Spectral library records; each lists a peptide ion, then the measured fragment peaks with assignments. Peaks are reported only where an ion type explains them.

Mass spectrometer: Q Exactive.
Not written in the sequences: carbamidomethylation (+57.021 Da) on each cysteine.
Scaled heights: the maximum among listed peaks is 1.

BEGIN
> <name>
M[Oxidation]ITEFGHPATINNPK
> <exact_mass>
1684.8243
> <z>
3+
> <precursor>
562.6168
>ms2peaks
* 120.081 = 0.65 immonium F
* 129.103 = 0.77 y1-H2O
* 130.087 = 0.43 y1-NH3
* 147.113 = 0.65 y1
* 197.129 = 0.21 b2-CH4SO
* 226.155 = 0.14 y2-H2O
* 233.132 = 1.00 a2
* 244.166 = 0.42 y2
* 270.145 = 0.16 int PAT
* 358.209 = 0.13 y3
* 472.251 = 0.18 y4
* 611.320 = 0.15 int PATINN
* 686.387 = 0.31 y6
* 757.430 = 0.26 y7
* 837.451 = 0.17 y8-NH3
* 854.476 = 0.99 y8
END
Confidence: confident, 99%

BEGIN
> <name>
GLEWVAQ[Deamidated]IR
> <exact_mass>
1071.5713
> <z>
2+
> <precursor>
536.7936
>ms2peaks
* 84.045 = 0.13 immonium E-H2O
* 86.097 = 0.71 immonium L/I
* 102.056 = 0.21 immonium E
* 112.088 = 0.02 immonium R-NH3
* 143.118 = 1.00 a2
* 158.093 = 0.05 y1-NH3
* 159.092 = 0.30 immonium W
* 171.113 = 0.56 b2
* 175.119 = 0.23 y1
* 201.087 = 0.04 int AQ[Deamidated]
* 215.140 = 0.03 int LE-CO
* 243.134 = 0.04 int LE
* 258.162 = 0.06 int WV-CO
* 271.177 = 0.09 y2-NH3
* 272.161 = 0.02 a3
* 286.155 = 0.04 int WV
* 288.136 = 0.06 int EW-CO
* 288.203 = 0.46 y2
* 298.119 = 0.08 int EW-H2O
* 300.156 = 0.13 b3
* 316.129 = 0.06 int EW
* 417.248 = 0.13 y3
* 458.239 = 0.02 a4
* 468.223 = 0.02 b4-H2O
* 471.257 = 0.03 y4-NH3
* 486.234 = 0.05 b4
* 488.283 = 0.59 y4
* 570.330 = 0.02 y5-NH3
* 587.352 = 0.54 y5
* 756.407 = 0.03 y6-NH3
* 773.431 = 0.46 y6
* 884.457 = 0.04 y7-H2O
* 902.475 = 0.21 y7
END
Confidence: confident, 99%